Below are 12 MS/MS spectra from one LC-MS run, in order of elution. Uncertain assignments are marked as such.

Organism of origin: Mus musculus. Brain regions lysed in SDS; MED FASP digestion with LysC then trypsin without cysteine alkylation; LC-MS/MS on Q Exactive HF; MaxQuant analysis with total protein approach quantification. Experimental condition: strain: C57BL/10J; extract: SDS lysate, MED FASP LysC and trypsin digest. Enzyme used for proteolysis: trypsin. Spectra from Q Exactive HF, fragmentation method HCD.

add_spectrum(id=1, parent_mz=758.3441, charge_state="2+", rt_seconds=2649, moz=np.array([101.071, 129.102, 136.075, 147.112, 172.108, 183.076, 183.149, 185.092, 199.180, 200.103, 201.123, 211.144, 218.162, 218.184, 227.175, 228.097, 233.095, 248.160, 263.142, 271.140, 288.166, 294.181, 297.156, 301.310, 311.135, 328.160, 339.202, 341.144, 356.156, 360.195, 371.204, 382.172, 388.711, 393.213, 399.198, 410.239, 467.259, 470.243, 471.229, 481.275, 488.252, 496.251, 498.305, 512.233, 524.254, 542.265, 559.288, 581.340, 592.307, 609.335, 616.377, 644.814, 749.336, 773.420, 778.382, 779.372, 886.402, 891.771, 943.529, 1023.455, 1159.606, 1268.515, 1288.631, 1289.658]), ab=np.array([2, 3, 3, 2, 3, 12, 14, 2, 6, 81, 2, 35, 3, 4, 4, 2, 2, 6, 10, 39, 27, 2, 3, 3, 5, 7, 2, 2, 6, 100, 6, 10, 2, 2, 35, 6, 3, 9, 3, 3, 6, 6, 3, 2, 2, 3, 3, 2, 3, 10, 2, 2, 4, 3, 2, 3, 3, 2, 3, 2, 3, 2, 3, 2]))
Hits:
* EVYTHFTCATDTK	90%
PTMs: none
Order not fixed by the main ion series: E1-T4, F6-D11
Matched peaks: 147.112 is y1, 248.160 is y2, 886.402 is y8, 1023.455 is y9, 512.233 is y9^2+, 1268.515 is b11, 129.102 is y1-H2O, 311.135 is y6-NH3^2+, 201.123 is a2, 749.336 is precursor-H2O^2+, 136.075 is Y immonium

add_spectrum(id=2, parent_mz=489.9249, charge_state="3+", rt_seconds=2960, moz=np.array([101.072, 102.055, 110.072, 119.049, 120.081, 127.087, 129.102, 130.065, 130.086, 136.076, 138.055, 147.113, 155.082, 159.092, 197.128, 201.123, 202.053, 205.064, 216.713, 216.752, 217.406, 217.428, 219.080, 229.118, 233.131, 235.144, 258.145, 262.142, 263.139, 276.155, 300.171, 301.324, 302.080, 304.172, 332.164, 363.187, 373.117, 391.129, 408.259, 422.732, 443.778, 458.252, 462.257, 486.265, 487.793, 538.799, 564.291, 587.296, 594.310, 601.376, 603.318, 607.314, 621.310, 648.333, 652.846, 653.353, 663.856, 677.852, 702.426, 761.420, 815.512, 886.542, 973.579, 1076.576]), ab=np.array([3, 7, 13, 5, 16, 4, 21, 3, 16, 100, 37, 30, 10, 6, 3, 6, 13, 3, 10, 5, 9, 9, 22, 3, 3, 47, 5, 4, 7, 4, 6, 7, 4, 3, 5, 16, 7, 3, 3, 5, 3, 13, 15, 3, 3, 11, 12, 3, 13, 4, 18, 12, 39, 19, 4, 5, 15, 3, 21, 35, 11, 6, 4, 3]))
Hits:
* YVECSALTQRGLK	99%
PTMs: none
Order not fixed by the main ion series: Q9-L12
Matched peaks: 147.113 is y1, 601.376 is y5, 702.426 is y6, 815.512 is y7, 408.259 is y7^2+, 886.542 is y8, 443.778 is y8^2+, 973.579 is y9, 1076.576 is y10, 538.799 is y10^2+, 603.318 is y11^2+, 652.846 is y12^2+, 263.139 is b2, 129.102 is y1-H2O, 130.086 is y1-NH3, 594.310 is y11-H2O^2+, 235.144 is a2, 391.129 is int. ECSA, 101.072 is Q immonium, 102.055 is E immonium, 136.076 is Y immonium, 653.353 is y12^2+ isotope

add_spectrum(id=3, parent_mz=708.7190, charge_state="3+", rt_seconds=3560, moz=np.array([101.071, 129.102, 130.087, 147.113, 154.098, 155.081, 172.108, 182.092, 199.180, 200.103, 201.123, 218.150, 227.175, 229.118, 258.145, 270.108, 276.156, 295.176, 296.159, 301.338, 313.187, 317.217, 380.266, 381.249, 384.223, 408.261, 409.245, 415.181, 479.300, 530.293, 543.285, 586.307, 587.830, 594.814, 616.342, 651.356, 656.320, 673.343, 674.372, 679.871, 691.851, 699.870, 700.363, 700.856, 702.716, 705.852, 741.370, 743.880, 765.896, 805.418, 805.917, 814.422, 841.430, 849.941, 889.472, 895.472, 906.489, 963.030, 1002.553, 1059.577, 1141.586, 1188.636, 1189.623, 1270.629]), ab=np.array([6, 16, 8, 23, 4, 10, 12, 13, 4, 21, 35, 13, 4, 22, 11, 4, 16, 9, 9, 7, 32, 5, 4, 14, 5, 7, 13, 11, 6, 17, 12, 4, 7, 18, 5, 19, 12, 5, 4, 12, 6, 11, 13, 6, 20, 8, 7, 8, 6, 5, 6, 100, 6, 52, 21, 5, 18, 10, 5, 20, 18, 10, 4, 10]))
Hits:
* QALIAPGDTESQQRLAQVAK	90%
PTMs: none
Order not fixed by the main ion series: Q1-A2, G7-D8, T9-Q17
Matched peaks: 147.113 is y1, 218.150 is y2, 317.217 is y3, 679.871 is y12^2+, 765.896 is y14^2+, 814.422 is y15^2+, 849.941 is y16^2+, 906.489 is y17^2+, 963.030 is y18^2+, 200.103 is b2, 313.187 is b3, 129.102 is y1-H2O, 130.087 is y1-NH3, 201.123 is y2-NH3, 805.418 is y15-H2O^2+, 805.917 is y15-NH3^2+, 841.430 is y16-NH3^2+, 182.092 is b2-H2O, 295.176 is b3-H2O, 296.159 is b3-NH3, 408.261 is b4-H2O, 409.245 is b4-NH3, 479.300 is b5-H2O, 101.071 is a1, 172.108 is a2, 702.716 is precursor-H2O^3+, 155.081 is int. PG, 199.180 is int. LI-CO, 227.175 is int. LI, 270.108 is int. PGD
Probably mixed in: DLEGLSQRLEEK (2+, m/z 708.87): 229.118 is b2, 276.156 is y2, 415.181 is b4, 889.472 is y7, 1002.553 is y8, 1059.577 is y9, 1141.586 is b10, 1270.629 is b11

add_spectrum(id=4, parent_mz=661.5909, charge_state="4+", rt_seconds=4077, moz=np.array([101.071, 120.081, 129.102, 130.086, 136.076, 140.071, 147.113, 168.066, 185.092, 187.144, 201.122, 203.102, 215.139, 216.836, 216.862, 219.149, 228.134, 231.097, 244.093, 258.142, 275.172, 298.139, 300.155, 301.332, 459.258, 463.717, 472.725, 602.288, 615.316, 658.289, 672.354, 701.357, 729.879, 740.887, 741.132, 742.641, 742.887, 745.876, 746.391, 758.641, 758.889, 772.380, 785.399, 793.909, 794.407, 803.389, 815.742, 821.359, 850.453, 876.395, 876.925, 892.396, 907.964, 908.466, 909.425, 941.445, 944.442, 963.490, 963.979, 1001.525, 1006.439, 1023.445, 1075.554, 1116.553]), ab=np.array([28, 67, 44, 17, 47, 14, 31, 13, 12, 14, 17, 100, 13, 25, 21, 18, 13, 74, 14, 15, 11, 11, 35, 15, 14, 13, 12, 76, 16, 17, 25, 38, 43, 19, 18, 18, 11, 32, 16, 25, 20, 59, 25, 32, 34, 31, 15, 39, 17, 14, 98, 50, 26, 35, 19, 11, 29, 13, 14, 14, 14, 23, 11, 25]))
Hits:
* QRTSEVQDLQDEVQRESINLQK	90%
PTMs: none
Order not fixed by the main ion series: Q1-E5, D11-L20
Matched peaks: 147.113 is y1, 275.172 is y2, 729.879 is y12^2+, 793.909 is y13^2+, 850.453 is y14^2+, 907.964 is y15^2+, 602.288 is b5, 701.357 is b6, 944.442 is b8, 472.725 is b8^2+, 129.102 is y1-H2O, 130.086 is y1-NH3, 258.142 is y2-NH3, 785.399 is y13-NH3^2+, 463.717 is b8-H2O^2+, 101.071 is a1, 794.407 is y13^2+ isotope, 908.466 is y15^2+ isotope
Probably mixed in: TEFDFNIDTKPSEGPGTK (3+, m/z 661.65): 231.097 is b2, 459.258 is y5, 772.380 is y8, 1001.525 is y10, 1116.553 is y11

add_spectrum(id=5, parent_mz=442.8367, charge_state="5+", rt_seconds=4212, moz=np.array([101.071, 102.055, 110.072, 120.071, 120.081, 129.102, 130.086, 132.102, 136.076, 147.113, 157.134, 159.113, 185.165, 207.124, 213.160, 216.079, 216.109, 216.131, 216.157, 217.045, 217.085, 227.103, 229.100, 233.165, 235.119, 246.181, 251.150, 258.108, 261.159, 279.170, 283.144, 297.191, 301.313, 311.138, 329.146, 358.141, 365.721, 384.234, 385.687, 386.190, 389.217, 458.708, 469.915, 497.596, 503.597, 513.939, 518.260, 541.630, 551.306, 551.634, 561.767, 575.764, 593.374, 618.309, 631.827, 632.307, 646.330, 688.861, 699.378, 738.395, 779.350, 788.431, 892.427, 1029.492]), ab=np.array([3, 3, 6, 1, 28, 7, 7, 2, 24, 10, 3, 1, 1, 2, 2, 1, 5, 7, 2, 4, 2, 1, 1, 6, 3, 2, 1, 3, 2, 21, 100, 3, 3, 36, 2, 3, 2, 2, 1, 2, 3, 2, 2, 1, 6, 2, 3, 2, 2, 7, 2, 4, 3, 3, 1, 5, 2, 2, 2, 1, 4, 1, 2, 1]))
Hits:
* FLQEALTMRQFDHPHIVK	99%
PTMs: none
Order not fixed by the main ion series: F1-L2, A5-L6, M8-D12, P14-I16
Matched peaks: 147.113 is y1, 246.181 is y2, 593.374 is y5, 297.191 is y5^2+, 365.721 is y6^2+, 469.915 is y11^3+, 503.597 is y12^3+, 261.159 is b2, 389.217 is b3, 518.260 is b4, 129.102 is y1-H2O, 130.086 is y1-NH3, 233.165 is a2, 329.146 is int. QEA, 101.071 is Q immonium, 102.055 is E immonium, 110.072 is H immonium, 120.081 is F immonium

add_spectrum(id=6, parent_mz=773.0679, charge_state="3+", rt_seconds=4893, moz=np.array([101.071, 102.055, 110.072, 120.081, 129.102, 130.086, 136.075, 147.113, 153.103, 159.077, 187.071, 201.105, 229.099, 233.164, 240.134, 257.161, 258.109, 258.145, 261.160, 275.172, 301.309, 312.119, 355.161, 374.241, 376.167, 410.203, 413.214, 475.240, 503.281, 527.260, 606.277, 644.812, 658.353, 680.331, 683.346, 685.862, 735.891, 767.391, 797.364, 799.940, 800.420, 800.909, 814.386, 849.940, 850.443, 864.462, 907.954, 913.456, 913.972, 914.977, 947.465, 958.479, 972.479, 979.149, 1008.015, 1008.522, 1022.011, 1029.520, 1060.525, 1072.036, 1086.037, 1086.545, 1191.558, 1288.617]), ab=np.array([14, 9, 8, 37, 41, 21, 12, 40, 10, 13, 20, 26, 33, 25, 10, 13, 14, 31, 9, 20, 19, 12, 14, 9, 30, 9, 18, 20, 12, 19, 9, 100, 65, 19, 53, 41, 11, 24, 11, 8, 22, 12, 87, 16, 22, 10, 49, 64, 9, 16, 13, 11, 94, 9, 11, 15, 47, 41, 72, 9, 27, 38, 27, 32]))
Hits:
* SAADGPRVFRVVDSIEDEVQK	90%
PTMs: none
Order not fixed by the main ion series: S1-A2, A3-D13, S14-E16
Matched peaks: 147.113 is y1, 275.172 is y2, 374.241 is y3, 503.281 is y4, 947.465 is y8, 159.077 is b2, 685.862 is b13^2+, 850.443 is b16^2+, 907.954 is b17^2+, 972.479 is b18^2+, 1022.011 is b19^2+, 1086.037 is b20^2+, 129.102 is y1-H2O, 130.086 is y1-NH3, 257.161 is y2-H2O, 258.145 is y2-NH3, 767.391 is precursor-NH3^3+, 258.109 is int. AAD, 101.071 is Q immonium, 102.055 is E immonium, 120.081 is F immonium, 1086.545 is b20^2+ isotope

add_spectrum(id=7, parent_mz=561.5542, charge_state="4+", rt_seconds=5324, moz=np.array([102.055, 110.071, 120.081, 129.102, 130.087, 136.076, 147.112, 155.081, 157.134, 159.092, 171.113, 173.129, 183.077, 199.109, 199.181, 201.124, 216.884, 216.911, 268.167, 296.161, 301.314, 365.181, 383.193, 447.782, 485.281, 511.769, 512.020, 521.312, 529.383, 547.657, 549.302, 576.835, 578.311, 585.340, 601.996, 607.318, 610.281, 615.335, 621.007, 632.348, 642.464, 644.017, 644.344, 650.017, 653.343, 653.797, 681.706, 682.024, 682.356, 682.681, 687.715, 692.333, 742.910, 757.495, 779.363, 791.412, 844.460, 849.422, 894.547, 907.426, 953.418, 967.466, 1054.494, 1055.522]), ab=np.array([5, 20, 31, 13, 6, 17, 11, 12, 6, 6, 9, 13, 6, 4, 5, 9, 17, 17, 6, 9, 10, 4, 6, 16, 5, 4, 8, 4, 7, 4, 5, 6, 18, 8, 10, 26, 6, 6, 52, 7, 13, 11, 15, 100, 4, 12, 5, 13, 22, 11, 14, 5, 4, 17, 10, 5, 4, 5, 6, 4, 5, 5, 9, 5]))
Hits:
* (pyro)-QALSGYRLSDQFHDILIRK	99%
PTMs: cyclisation to pyroglutamate on the N-terminus
Order not fixed by the main ion series: Q1-A2, L8-D10, L16-R18
Matched peaks: 147.112 is y1, 529.383 is y4, 642.464 is y5, 757.495 is y6, 894.547 is y7, 447.782 is y7^2+, 521.312 is y8^2+, 585.340 is y9^2+, 742.910 is y12^2+, 547.657 is y13^3+, 601.996 is y14^3+, 621.007 is y15^3+, 650.017 is y16^3+, 687.715 is y17^3+, 183.077 is b2, 296.161 is b3, 383.193 is b4, 129.102 is y1-H2O, 130.087 is y1-NH3, 576.835 is y9-NH3^2+, 365.181 is b4-H2O, 155.081 is a2, 268.167 is a3, 173.129 is int. LS-CO, 201.124 is int. LS, 110.071 is H immonium, 120.081 is F immonium, 136.076 is Y immonium

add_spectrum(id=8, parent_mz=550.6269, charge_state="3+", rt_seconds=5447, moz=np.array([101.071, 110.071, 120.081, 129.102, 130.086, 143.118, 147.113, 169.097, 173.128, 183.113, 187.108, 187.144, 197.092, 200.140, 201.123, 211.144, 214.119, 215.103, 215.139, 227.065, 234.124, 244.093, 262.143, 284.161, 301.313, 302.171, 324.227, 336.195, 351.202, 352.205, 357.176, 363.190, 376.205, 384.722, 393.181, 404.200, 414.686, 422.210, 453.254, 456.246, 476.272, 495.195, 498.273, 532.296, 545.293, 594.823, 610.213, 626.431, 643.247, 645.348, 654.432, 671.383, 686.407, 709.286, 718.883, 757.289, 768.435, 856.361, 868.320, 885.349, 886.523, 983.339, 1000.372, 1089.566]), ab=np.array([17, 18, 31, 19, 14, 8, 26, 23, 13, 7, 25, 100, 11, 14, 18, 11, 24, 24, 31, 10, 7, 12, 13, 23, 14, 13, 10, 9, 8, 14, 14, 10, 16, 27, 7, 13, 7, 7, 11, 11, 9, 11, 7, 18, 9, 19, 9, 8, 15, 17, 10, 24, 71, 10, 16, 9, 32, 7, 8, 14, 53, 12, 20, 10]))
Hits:
* VNFTVDQIRAIMDK	99%
PTMs: none
Order not fixed by the main ion series: V1-N2, D6-I11
Matched peaks: 147.113 is y1, 262.143 is y2, 393.181 is y3, 197.092 is y3^2+, 1089.566 is y9, 545.293 is y9^2+, 594.823 is y10^2+, 645.348 is y11^2+, 718.883 is y12^2+, 214.119 is b2, 129.102 is y1-H2O, 130.086 is y1-NH3, 101.071 is Q immonium, 120.081 is F immonium
Probably mixed in: DIQVIVNVPPTVQAR (3+, m/z 550.32): 357.176 is b3, 456.246 is b4, 671.383 is y6, 768.435 is y7

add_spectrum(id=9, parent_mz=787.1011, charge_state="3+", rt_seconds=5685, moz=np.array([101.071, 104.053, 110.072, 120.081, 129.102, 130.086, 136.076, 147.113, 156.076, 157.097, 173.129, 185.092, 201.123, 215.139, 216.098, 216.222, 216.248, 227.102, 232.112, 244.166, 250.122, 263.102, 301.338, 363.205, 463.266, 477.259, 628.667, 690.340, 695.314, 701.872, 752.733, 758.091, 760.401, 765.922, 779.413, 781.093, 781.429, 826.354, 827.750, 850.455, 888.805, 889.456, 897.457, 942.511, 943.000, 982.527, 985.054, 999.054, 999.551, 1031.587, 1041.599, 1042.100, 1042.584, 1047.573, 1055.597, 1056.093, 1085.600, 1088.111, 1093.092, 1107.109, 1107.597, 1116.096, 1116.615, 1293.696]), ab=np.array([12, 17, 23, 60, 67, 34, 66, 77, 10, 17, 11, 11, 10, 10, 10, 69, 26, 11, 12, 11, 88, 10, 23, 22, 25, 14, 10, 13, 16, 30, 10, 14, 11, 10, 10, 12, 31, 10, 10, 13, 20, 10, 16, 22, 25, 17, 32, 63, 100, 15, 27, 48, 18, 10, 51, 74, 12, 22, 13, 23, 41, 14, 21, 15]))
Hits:
* SPNGTIRNILGGTVFREAIICK	90%
PTMs: none
Order not fixed by the main ion series: N3-I9, G11-A18
Matched peaks: 147.113 is y1, 250.122 is y2, 363.205 is y3, 1293.696 is y12, 1088.111 is y20^2+, 758.091 is y21^3+, 185.092 is b2, 477.259 is b9^2+, 942.511 is b18^2+, 999.054 is b19^2+, 1055.597 is b20^2+, 1107.109 is b21^2+, 129.102 is y1-H2O, 130.086 is y1-NH3, 232.112 is y2-H2O, 157.097 is a2, 781.093 is precursor-H2O^3+, 781.429 is precursor-NH3^3+, 216.098 is int. GGT, 120.081 is F immonium, 999.551 is b19^2+ isotope, 1056.093 is b20^2+ isotope

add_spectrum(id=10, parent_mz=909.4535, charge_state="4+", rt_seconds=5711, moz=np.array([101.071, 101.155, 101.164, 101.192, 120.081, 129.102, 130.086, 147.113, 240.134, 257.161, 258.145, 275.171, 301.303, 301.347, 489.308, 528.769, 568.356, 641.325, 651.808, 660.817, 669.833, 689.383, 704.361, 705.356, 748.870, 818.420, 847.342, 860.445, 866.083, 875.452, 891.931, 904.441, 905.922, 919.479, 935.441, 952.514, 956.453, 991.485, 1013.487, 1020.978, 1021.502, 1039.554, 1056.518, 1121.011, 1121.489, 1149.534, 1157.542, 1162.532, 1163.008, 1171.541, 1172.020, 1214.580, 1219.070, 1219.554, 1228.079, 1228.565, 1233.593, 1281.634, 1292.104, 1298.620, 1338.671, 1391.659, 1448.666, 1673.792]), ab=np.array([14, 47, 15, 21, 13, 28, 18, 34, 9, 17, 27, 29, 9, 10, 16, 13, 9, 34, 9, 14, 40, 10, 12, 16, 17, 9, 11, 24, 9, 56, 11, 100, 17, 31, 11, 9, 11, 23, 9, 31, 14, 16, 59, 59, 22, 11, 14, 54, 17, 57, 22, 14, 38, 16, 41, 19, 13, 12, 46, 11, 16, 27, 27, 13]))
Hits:
* RKPSVPDTASPADDSFVDPGERLYDLNMPAFVK	60%
Matched peaks: 147.113 is y1, 875.452 is y15^2+, 704.361 is y18^3+, 1214.580 is y21^2+, 1298.620 is y23^2+, 866.083 is y23^3+, 568.356 is b5, 952.514 is b9, 1039.554 is b10, 129.102 is y1-H2O, 130.086 is y1-NH3, 818.420 is y14-NH3^2+, 120.081 is F immonium

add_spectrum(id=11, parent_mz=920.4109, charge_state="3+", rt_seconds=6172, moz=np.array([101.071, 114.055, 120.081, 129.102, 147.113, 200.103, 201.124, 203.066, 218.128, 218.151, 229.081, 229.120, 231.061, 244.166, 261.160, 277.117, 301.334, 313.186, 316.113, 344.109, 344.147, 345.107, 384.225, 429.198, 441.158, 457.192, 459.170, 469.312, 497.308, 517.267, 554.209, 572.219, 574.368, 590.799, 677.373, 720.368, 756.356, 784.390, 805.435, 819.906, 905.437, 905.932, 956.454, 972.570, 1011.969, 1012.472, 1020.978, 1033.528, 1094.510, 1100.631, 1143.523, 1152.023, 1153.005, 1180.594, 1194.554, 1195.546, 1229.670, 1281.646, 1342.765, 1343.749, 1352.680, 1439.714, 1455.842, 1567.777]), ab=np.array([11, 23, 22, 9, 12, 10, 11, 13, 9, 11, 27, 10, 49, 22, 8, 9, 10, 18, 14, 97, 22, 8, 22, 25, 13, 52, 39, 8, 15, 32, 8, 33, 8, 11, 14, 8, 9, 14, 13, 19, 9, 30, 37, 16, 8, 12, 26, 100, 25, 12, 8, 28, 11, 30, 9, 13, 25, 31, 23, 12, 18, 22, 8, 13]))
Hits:
* (ac)-ADDLDFETGDAGASATFPMQCSALRK	99%
PTMs: acetylation on the N-terminus
Order not fixed by the main ion series: G9-D10, G12-A13, P18-M19, S22-R25
Matched peaks: 147.113 is y1, 574.368 is y5, 677.373 is y6, 805.435 is y7, 1033.528 is y9, 517.267 is y9^2+, 1180.594 is y10, 590.799 is y10^2+, 1281.646 is y11, 1352.680 is y12, 1439.714 is y13, 1567.777 is y15, 784.390 is y15^2+, 819.906 is y16^2+, 905.932 is y18^2+, 956.454 is y19^2+, 1020.978 is y20^2+, 1094.510 is y21^2+, 1152.023 is y22^2+, 114.055 is b1, 229.081 is b2, 344.109 is b3, 457.192 is b4, 572.219 is b5, 129.102 is y1-H2O, 1011.969 is y20-H2O^2+, 1012.472 is y20-NH3^2+, 554.209 is b5-H2O, 316.113 is a3, 429.198 is a4, 200.103 is int. AGA, 201.124 is int. DL-CO, 203.066 is int. DD-CO, 229.120 is int. DL, 231.061 is int. DD, 277.117 is int. FE, 344.147 is int. DDL, 459.170 is int. DDLD, 101.071 is Q immonium, 120.081 is F immonium

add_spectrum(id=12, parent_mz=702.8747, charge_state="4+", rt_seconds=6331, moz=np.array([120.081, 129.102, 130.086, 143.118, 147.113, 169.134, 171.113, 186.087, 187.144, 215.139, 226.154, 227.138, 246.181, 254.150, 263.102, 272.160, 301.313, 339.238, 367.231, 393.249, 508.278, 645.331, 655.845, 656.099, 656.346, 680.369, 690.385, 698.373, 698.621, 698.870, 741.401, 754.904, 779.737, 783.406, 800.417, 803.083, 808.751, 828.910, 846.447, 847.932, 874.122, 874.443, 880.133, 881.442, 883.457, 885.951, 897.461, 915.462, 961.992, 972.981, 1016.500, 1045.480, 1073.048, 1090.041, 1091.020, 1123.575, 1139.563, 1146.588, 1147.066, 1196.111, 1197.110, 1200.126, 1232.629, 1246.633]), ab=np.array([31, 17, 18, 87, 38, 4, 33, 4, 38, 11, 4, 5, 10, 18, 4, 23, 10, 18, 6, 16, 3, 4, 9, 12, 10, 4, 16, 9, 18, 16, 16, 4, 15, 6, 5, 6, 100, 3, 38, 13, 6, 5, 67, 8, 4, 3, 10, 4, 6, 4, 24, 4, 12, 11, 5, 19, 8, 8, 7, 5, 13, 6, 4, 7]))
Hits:
* GLTLSDDLERTVEERVNILFDFVK	90%
PTMs: none
Order not fixed by the main ion series: G1-L2, D7-V12, E14-F20
Matched peaks: 147.113 is y1, 246.181 is y2, 393.249 is y3, 508.278 is y4, 690.385 is y11^2+, 754.904 is y12^2+, 741.401 is y18^3+, 779.737 is y19^3+, 808.751 is y20^3+, 846.447 is y21^3+, 880.133 is y22^3+, 171.113 is b2, 272.160 is b3, 129.102 is y1-H2O, 130.086 is y1-NH3, 254.150 is b3-H2O, 367.231 is b4-H2O, 143.118 is a2, 698.373 is precursor-H2O^4+, 698.621 is precursor-NH3^4+, 187.144 is int. LT-CO, 215.139 is int. LT, 263.102 is int. FD, 120.081 is F immonium, 698.870 is precursor-NH3^4+ isotope